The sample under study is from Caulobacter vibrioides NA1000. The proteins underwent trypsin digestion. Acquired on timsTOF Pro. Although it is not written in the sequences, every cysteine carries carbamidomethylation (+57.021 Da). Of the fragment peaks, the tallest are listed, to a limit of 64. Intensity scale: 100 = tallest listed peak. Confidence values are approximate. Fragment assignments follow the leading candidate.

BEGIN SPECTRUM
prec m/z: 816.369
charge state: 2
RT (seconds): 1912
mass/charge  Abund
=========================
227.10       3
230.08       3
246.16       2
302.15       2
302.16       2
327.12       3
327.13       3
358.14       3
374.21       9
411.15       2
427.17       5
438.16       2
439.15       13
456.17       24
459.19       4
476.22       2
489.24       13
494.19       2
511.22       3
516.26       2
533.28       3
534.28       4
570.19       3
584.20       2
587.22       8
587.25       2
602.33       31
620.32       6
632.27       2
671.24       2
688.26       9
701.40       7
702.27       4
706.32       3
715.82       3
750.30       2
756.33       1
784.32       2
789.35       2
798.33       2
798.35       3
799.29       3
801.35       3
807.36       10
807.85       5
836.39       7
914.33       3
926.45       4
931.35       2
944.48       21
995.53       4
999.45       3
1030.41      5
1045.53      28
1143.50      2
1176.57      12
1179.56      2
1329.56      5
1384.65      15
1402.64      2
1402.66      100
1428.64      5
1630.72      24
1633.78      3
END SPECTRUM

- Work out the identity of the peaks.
  246.16: y2, 374.21: y3, 489.24: y4, 602.33: y5, 701.40: y6, 944.48: y8, 1045.53: y9, 1176.57: y10, 1402.66: y12, 230.08: b2, 327.13: b3, 456.17: b4, 587.22: b5, 688.26: b6, 931.35: b8, 1030.41: b9, 1143.50: b10, 1384.65: y12-H2O, 438.16: b4-H2O, 439.15: b4-NH3, 570.19: b5-NH3, 671.24: b6-NH3, 799.29: b7-NH3, 914.33: b8-NH3, 807.36: precursor-H2O++, 807.85: precursor-NH3++, 358.14: int PEM, 459.19: int PEMT, 587.25: int PEMTQ

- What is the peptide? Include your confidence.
  - DNPEMTQDVLDQAR | 98%

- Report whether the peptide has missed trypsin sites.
  None present.